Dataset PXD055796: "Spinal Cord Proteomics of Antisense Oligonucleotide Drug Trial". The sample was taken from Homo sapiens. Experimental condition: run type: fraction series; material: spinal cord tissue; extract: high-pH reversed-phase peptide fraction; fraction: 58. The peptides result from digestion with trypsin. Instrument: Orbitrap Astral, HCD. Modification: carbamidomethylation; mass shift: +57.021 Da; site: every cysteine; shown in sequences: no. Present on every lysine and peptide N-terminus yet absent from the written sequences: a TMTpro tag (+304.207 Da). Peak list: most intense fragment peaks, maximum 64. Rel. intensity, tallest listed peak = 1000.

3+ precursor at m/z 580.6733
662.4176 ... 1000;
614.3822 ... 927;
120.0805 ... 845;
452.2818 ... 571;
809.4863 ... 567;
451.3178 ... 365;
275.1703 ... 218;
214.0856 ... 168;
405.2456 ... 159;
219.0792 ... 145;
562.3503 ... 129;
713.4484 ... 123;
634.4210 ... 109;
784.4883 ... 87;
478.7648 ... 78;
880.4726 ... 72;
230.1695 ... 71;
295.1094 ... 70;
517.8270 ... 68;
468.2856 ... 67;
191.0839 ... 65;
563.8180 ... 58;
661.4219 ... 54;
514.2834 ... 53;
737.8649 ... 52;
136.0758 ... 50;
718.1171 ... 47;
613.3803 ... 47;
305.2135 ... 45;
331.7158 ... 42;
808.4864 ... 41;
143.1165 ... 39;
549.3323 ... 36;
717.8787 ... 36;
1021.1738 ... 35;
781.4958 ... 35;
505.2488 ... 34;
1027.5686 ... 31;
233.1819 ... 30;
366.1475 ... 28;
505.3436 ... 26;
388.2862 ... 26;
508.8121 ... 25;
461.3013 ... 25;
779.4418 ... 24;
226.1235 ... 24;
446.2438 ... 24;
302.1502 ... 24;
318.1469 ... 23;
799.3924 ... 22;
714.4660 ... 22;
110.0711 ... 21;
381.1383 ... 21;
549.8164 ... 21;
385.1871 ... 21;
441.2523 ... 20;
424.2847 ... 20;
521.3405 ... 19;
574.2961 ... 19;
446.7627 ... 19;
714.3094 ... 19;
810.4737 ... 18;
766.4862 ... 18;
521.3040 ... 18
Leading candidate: FPLFM(ox)AVYK
Reliability: near certain, 99%
Also possible: none close
Monoisotopic mass: 1738.9977 Da | Precursor mass error: +0.2 ppm | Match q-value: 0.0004 | Neutral mass: 1738.998 Da
What each peak is: b3 = 662.4176; y2 = 614.3822; F immonium = 120.0805; b1 = 452.2818; b4 = 809.4863; y1 = 451.3178; int M(ox)A = 219.0792; y3 = 713.4484; a3 = 634.4210; y4 = 784.4883; int FM(ox) = 295.1094; int M(ox)A-CO = 191.0839; Y immonium = 136.0758; whole tag = 305.2135; b2 = 549.3323; a4 = 781.4958; int PLFM(ox) = 505.2488; b6 = 1027.5686; int FM(ox)A = 366.1475; int M(ox)AV = 318.1469; a1 = 424.2847; a2 = 521.3405